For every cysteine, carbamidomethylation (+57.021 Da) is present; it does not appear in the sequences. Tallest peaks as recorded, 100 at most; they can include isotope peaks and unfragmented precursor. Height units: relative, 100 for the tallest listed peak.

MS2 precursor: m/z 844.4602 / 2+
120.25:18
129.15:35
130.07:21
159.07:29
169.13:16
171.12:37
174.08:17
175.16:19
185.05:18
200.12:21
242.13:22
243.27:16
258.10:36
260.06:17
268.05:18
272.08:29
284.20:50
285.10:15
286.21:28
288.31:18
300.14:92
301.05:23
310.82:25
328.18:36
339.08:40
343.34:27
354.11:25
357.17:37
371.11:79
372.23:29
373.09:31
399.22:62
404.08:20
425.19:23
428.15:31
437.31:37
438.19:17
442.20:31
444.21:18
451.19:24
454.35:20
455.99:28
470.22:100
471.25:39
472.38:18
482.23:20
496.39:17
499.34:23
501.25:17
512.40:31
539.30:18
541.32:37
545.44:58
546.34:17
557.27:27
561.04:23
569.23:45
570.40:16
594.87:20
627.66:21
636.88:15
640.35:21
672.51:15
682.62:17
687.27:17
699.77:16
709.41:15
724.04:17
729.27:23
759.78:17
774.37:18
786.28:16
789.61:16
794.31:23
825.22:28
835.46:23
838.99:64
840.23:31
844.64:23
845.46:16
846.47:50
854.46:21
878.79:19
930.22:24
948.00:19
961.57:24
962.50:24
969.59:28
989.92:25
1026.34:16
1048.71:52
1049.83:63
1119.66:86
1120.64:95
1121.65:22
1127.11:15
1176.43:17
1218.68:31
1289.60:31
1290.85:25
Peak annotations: y2 +LK at 260.06 | y3 +L at 373.09 | y5 +GD at 545.44 | y8 +TSL at 846.47 | y9 +D at 961.57 | y10 +S at 1048.71 | y11 +A at 1119.66 | y12 +V at 1218.68 | y13 +A at 1289.60 | b3 +ADI at 300.14 | b4 +V at 399.22 | b5 +A at 470.22 | b6 +V at 569.23 | b7 +A at 640.35 | y1-H2O at 129.15 | y2-H2O at 242.13 | b2-H2O at 169.13 | b8-H2O at 709.41 | a2 at 159.07 | a3 at 272.08 | parent-H2O²⁺ at 835.46 | b5+i at 471.25 | y5+i at 546.34 | b6+i at 570.40
Assignment: ADIVAVASDTSLGDLLK
Probability correct: 0.99
Elemental formula: C73H126N18O27
Monoisotopic mass: 1686.9040 Da
Mass error: +1.1 ppm
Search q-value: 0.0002
Measured neutral mass: 1686.906 Da
Stretches of unproven order: A1-I3, T10-L12, G13-D14, L16-K17

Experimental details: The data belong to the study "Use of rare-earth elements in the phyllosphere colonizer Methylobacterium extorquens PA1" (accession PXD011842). The sample was obtained from Methylorubrum extorquens PA1. The sample: strain: PA1; material: bacterial cells. Enzyme: trypsin. Precursors were fragmented using HCD; instrument: Orbitrap Fusion. Fragment masses are of low resolution, good to about 0.5 m/z.